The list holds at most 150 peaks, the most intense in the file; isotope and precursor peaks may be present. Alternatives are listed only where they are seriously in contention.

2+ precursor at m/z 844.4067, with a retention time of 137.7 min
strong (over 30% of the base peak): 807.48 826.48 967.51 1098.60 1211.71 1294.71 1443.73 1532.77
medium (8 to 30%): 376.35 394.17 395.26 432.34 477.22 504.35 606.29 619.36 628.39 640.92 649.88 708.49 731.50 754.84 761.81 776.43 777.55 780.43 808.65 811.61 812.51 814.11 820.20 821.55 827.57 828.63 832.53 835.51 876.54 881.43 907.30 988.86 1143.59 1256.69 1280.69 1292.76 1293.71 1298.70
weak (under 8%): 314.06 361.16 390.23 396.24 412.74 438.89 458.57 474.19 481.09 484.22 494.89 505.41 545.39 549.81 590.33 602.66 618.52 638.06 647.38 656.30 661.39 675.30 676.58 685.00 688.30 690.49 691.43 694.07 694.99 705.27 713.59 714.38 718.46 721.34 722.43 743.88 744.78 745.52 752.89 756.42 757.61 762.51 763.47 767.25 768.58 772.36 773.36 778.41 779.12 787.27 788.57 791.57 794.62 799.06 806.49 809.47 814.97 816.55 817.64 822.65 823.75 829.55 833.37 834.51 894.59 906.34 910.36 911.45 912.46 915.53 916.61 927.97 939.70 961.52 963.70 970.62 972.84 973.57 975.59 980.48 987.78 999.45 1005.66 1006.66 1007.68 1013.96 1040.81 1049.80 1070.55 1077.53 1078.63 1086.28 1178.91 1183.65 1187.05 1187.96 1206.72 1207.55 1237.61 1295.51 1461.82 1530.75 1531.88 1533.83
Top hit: (tmt)-SDIYVC(cam)MISYAH
How sure: very strong
PTMs: a TMT 6/10/11-plex tag on the N-terminus and carbamidomethylation on C6
Theoretical neutral mass: 1686.7949 Da
Precursor mass error: +2.4 ppm
Backbone bonds with an ion: 10 of 11
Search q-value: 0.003
Observed mass: 1686.799 Da
Specificity: one end was not made by the enzyme
Stretches of unproven order: S1-D2
Annotated peaks: 1532.77: b(11), 1211.71: b(8), 1098.60: b(7), 807.48: b(5), 967.51: b(6), 1443.73: b(10)-H2O, 1280.69: b(9)-H2O, 835.51: parent-H2O^2, 1298.70: b(9), 432.34: b(2), 708.49: b(4), 477.22: y(4), 1256.69: y(10), 808.65: b(5)+i, 881.43: y(7), 1143.59: y(9), 1461.82: b(10), 1533.83: b(11)+i, 590.33: y(5), 721.34: y(6), 980.48: y(8), 545.39: b(3), 390.23: y(3), 690.49: b(4)-H2O

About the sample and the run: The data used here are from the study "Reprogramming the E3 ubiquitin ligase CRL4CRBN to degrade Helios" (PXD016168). The sample was sourced from Homo sapiens. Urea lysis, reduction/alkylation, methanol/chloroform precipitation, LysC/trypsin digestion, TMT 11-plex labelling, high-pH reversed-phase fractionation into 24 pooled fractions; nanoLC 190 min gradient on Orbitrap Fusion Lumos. Sample details: run type: fraction series; strain: Jurkat; material: cells; health: T-cell acute lymphoblastic leukemia cell line; time: 4 hours; tmt channels: vehicle (DMSO) x3, ALV1 1 µM, ALV2 1 µM; fraction: 17. The proteins were cleaved with trypsin. The instrument was Orbitrap Fusion Lumos, and the fragmentation method was CID. Fragment m/z values are accurate only to about 0.5.